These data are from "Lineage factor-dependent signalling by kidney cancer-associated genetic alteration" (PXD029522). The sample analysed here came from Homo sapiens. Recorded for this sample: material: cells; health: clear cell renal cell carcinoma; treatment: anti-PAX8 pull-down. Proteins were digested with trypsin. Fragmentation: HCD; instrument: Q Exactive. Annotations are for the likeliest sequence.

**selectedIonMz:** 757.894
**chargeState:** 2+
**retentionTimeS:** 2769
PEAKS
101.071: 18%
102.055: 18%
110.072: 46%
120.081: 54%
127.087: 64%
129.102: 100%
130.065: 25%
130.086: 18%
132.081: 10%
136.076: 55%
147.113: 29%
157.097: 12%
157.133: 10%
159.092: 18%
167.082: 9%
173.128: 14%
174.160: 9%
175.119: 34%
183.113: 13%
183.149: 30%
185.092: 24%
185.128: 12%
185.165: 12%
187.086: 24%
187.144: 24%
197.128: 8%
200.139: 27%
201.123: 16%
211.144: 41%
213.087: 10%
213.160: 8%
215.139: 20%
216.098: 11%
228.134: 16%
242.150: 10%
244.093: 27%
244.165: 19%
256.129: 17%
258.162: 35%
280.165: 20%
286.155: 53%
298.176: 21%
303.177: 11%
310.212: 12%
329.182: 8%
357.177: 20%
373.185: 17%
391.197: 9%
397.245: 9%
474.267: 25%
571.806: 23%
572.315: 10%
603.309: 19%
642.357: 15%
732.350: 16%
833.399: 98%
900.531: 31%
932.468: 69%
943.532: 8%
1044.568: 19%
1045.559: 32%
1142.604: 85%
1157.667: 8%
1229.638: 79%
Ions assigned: 175.119 [y1 +R], 474.267 [y3 +GK[Glutaryl]], 603.309 [y4 +E], 732.350 [y5 +E], 833.399 [y6 +T], 932.468 [y7 +V], 1045.559 [y8 +L], 1142.604 [y9 +P], 571.806 [y9 2+], 1229.638 [y10 +S], 286.155 [b2 +VW], 373.185 [b3 +S], 258.162 [a2], 280.165 [int SPL-H2O], 298.176 [int SPL], 310.212 [int PLV], 397.245 [int SPLV], 102.055 [immonium E], 159.092 [immonium W]
Interpretation: VWSPLVTEEGK[Glutaryl]R (prob. 90%)
PTMs: glutarylation on K11; Formula: C68H107N17O22; Share of listed intensity explained: 41%; Source protein: PDZ and LIM domain protein 1 (PDLIM1, O00151); Measured neutral mass: 1513.773 Da